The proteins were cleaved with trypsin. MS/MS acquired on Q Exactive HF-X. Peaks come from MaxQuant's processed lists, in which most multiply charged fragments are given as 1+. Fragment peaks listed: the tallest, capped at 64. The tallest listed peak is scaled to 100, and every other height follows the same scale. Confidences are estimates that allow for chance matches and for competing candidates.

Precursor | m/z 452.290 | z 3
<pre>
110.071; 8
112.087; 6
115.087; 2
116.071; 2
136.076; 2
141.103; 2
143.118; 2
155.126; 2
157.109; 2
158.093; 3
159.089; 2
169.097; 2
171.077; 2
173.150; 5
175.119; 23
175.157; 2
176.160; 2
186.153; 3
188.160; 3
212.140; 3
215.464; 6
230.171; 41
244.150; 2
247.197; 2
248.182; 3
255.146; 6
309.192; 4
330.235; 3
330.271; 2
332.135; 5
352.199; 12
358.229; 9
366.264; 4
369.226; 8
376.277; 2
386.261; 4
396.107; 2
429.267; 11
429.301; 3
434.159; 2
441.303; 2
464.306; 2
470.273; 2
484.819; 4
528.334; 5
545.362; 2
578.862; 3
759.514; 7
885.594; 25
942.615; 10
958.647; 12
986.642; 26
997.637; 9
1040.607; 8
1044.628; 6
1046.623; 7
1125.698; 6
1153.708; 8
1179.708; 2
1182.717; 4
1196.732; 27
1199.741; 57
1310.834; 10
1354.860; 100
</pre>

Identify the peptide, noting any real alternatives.
(tmt)-QAVK(tmt)TPPR 0.99

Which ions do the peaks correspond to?
1354.860 parent | 230.171 whole tag | 986.642 b5 | 885.594 b4 | 175.119 y1 | 958.647 a5 | 352.199 y3-NH3 | 429.267 b2 | 358.229 b1 | 997.637 y7 | 369.226 y3 | 112.087 imm(R-NH3) | 255.146 y2-NH3 | 528.334 b3 | 484.819 b5-H2O^2+ | 330.235 a1 | 158.093 y1-NH3 | 470.273 y4 | 157.109 y1-H2O

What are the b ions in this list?
b1, b2, b3, b4 and b5.

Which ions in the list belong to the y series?
y1, y3, y4 and y7.